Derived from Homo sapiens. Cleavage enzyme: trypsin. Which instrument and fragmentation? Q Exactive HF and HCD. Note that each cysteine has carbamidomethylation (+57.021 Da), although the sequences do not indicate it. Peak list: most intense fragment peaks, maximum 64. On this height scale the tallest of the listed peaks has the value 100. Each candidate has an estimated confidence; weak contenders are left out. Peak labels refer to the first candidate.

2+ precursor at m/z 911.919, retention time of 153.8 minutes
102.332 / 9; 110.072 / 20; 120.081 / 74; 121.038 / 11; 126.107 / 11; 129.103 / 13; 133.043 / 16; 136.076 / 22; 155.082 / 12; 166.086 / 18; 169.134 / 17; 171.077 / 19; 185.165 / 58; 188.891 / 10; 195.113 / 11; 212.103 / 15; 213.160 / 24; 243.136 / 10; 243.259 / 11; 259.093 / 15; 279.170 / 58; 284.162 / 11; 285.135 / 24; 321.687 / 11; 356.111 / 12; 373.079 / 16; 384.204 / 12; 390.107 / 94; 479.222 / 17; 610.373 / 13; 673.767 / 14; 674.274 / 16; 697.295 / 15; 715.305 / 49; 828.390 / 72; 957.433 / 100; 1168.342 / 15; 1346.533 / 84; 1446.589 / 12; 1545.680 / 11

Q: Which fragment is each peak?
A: y1 +F at 166.086, y2 +L at 279.170, b2 +HF at 285.135, b3 +V at 384.204, b6 +DSE at 715.305, b7 +L at 828.390, b8 +E at 957.433, b8^2+ at 479.222, b11 +CND at 1346.533, b11^2+ at 673.767, b6-H2O at 697.295, internal VL-CO at 185.165, internal VL at 213.160, internal EL at 243.136, internal CND at 390.107, imm. H at 110.072, imm. F at 120.081, imm. C(cam) at 133.043, b11^2+ 13C at 674.274

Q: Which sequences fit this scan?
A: HFVDSELECNDVVLF [very high, 99%]

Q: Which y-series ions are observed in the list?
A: y1 and y2.

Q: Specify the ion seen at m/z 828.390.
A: The peak at m/z 828.390 is b7: the first 7 residues (HFVDSEL), charge 1+.

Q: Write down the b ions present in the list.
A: b2, b3, b6, b7, b8 and b11.

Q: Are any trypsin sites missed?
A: Missed sites: 0.